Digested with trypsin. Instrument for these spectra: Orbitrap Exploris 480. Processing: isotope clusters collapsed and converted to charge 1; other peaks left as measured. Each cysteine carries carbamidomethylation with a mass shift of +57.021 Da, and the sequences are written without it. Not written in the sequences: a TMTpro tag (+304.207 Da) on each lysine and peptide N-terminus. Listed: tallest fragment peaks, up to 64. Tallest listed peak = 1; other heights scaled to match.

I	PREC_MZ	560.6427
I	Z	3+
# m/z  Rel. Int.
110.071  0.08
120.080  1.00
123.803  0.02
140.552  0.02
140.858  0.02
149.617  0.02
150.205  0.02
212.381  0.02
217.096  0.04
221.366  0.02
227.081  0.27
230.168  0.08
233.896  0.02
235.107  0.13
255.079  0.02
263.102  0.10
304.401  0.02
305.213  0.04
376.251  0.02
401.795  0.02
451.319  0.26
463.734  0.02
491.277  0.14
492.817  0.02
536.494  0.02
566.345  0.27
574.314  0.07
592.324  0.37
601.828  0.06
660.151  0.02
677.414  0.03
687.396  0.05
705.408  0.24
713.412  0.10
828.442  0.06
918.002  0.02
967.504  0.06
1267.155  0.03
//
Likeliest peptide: ADTLFDFDK, 99%
Modifications: only the fixed ones; Elemental formula: C65[13C]14H120N12[15N]4O23; Theoretical neutral mass: 1678.9063 Da; Precursor error: -0.0 ppm; Intensity explained: 77%; Peptide ends: one end was not made by the enzyme; Stretches of unproven order: none
Interpreted peaks: 120.080 imm(F), 592.324 b(3), 566.345 y(2), 451.319 y(1), 705.408 b(4), 491.277 b(2), 235.107 int FD-CO, 263.102 int FD, 713.412 y(3), 574.314 b(3)-H2O, 967.504 b(6), 828.442 y(4), 687.396 b(4)-H2O, 305.213 whole tag, 677.414 a(4), 376.251 b(1)